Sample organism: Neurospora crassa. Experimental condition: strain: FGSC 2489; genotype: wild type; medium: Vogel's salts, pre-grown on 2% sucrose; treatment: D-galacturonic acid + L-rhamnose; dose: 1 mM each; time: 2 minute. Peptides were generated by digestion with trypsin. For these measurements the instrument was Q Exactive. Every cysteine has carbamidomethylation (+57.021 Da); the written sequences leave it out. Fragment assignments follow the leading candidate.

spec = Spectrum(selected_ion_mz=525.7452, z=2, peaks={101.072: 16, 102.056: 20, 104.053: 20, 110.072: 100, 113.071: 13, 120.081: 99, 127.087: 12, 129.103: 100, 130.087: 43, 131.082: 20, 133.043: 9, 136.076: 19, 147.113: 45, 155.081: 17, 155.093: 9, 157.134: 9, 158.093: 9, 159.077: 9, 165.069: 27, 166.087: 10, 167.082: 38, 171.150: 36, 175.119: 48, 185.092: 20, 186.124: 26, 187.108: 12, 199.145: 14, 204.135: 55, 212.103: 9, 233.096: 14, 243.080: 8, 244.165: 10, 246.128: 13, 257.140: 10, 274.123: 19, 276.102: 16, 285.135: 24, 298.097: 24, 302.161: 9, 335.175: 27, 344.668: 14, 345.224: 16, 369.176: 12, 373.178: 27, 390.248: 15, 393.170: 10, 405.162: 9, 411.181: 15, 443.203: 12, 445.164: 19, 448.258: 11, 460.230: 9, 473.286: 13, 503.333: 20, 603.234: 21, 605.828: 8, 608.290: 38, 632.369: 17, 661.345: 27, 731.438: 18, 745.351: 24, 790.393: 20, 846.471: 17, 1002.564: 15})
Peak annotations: y1-H2O = 129.103 | immonium H = 110.072 | immonium F = 120.081 | y2 = 204.135 | y1 = 147.113 | y1-NH3 = 130.087 | y5 = 608.290 | y3 = 335.175 | y6++ = 373.178 | y2-H2O = 186.124 | y6 = 745.351 | b5 = 603.234 | immonium M = 104.053 | a2 = 131.082 | int(FHC) = 445.164 | int(HCL) = 411.181 | b4 = 443.203 | y2-NH3 = 187.108 | y4 = 448.258 | b2 = 159.077 | int(CLM) = 405.162 | immonium C(cam) = 133.043
ID: GTFHCLMGK
Estimated confidence: confident
Modifications: only the fixed ones | Formula: C45H71N13O12S2 | Precursor mass error: -2.7 ppm | Share of listed intensity explained: 51% | Bond coverage: 7 of 8 | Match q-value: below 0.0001 | Protein's organism: Neurospora crassa | Neutral mass: 1049.476 Da